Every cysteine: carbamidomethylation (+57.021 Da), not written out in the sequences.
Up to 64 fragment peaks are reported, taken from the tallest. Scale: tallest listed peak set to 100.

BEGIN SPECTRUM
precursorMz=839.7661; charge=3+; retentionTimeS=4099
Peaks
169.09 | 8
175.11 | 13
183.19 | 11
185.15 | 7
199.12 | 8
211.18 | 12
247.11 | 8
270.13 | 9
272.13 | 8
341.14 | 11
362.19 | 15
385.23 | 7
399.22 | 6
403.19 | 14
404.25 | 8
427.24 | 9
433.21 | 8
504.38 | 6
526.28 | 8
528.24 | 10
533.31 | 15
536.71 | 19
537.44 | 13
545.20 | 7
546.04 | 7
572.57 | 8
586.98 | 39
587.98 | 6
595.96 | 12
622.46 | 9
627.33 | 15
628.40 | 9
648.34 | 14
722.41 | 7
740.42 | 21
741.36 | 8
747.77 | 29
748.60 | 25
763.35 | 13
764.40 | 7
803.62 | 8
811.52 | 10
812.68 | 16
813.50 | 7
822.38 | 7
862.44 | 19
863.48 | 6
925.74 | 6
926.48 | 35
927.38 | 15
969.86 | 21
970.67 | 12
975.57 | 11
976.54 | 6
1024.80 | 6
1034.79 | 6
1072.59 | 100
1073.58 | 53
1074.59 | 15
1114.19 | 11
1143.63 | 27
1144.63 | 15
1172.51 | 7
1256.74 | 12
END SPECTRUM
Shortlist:
1. TPAEEVIADYTALAPLVDDEKTR (99%)
Modifications: none
Elemental formula: C110H177N27O40
Precursor error: +4.7 ppm
Intensity explained: 59%
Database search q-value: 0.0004
Source protein: Uncharacterized protein (Tb06.4M18.330, Q584U8)
Residues: 95-117
Taxon: Trypanosoma brucei
Fragment ions: 1072.59 = y9, 1073.58 = y9 13C, 586.98 = b11-H2O++, 926.48 = b9, 1143.63 = y10, 740.42 = b7, 862.44 = y7, 627.33 = b6, 533.31 = y4, 1144.63 = y10 13C, 927.38 = b9 13C, 648.34 = y5, 175.11 = y1, 763.35 = y6, 595.96 = b11++, 1256.74 = y11, 975.57 = y8, 811.52 = b8, 528.24 = b5, 622.46 = b12-H2O++, 270.13 = b3, 572.57 = y10++, 199.12 = b2, 404.25 = y3, 741.36 = b7 13C, 722.41 = b7-H2O, 764.40 = y6 13C, 863.48 = y7 13C, 976.54 = y8 13C, 399.22 = b4

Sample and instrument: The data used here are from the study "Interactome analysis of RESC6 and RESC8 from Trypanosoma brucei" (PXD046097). Species sampled: Trypanosoma brucei. Biotin labelling (100 µM, 20 min), mitochondrial isolation, streptavidin bead pulldown, SDS-aided on-bead precipitation and trypsin digestion; nano-LC on a 65 cm CSH C18 column, Orbitrap Fusion Lumos, DDA with HCD and ion trap MS2. Experimental condition: strain: procyclic form 29-13; material: mitochondrial extract; extract: streptavidin pulldown of biotinylated proteins; genotype: RESC8-TurboID, RESC14 RNAi. Digestion was done with trypsin. The peptide ions were fragmented by HCD; the mass spectrometer was Orbitrap Fusion Lumos. Fragment masses are of low resolution, good to about 0.5 m/z.